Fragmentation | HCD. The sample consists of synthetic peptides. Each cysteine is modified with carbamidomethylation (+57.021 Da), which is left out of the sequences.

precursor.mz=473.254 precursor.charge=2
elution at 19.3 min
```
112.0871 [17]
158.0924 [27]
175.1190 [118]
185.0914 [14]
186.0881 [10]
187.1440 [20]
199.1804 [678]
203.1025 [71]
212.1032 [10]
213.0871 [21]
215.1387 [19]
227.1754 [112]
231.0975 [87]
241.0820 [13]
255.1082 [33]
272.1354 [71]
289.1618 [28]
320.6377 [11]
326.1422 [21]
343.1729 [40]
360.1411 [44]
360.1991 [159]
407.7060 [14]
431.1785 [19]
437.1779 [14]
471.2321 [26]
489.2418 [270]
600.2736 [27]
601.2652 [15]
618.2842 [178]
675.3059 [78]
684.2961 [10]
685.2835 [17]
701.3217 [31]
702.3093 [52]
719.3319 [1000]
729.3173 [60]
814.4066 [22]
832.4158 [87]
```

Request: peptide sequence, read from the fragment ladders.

The neutral mass of the precursor (m/z 473.254, 2+) is 944.493 Da.

The y series is read from the C-terminus and starts from water plus a proton (19.018):
y1 175.1190: +156.1012 = R
y2 289.1618: +114.0428 = N
y3 360.1991: +71.0373 = A
y4 489.2418: +129.0427 = E
y5 618.2842: +129.0424 = E
y6 719.3319: +101.0477 = T
y7 832.4158: +113.0839 = L/I
The whole peptide (MH+) lies 113.08 above the last y ion, matching L/I

The peptide that matches is LITEEANR, with a calculated mass of 944.493 Da. Note that the steps do not separate L from I.

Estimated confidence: confident
Labelled peaks:
ion	m/z
immonium R-NH3	112.0871
y1-NH3	158.0924
y1	175.1190
int(AN)	186.0881
int(IT-CO)	187.1440
a2	199.1804
int(TE-CO)	203.1025
int(TE-H2O)	213.0871
int(IT)	215.1387
b2	227.1754
int(TE)	231.0975
y2-NH3	272.1354
y2	289.1618
y3-NH3	343.1729
int(TEE)	360.1411
y3	360.1991
y7-H2O^2+	407.7060
int(TEEA)	431.1785
y4-H2O	471.2321
y4	489.2418
y5-H2O	600.2736
y5	618.2842
y6-H2O	701.3217
y6-NH3	702.3093
y6	719.3319
y7-H2O	814.4066
y7	832.4158